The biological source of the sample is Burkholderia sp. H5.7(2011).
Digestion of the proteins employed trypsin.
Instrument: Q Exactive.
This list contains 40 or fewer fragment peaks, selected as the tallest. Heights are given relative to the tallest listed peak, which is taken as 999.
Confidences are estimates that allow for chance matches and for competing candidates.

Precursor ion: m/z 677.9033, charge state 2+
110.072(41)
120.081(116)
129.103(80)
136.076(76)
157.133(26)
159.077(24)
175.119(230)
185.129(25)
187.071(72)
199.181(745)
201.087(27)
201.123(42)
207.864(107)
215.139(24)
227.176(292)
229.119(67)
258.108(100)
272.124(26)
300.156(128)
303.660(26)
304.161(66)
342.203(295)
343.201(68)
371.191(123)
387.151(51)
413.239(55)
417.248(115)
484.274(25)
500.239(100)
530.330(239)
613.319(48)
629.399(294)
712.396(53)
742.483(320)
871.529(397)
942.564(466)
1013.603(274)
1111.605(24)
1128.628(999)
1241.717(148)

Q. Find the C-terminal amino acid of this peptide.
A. Arginine (R)

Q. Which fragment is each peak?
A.
mz,ion
175.119,y1
304.161,y2
417.248,y3
530.330,y4
629.399,y5
742.483,y6
871.529,y7
942.564,y8
1013.603,y9
1128.628,y10
1241.717,y11
227.176,b2
342.203,b3
413.239,b4
484.274,b5
613.319,b6
1111.605,y10-17
199.181,a2
159.077,DA-28 internal
187.071,DA internal
201.087,AE internal
201.123,LD-28 internal
229.119,LD internal
258.108,DAA internal
272.124,AAE internal
300.156,LDA internal
371.191,LDAA internal
387.151,DAAE internal

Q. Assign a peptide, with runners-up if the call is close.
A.
#1 ILDAAELVLLER 99%

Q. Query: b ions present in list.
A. b2, b3, b4, b5 and b6.

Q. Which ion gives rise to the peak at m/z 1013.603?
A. What appears at m/z 1013.603 is y9, namely the last 9 residues (AAELVLLER), charge 1+.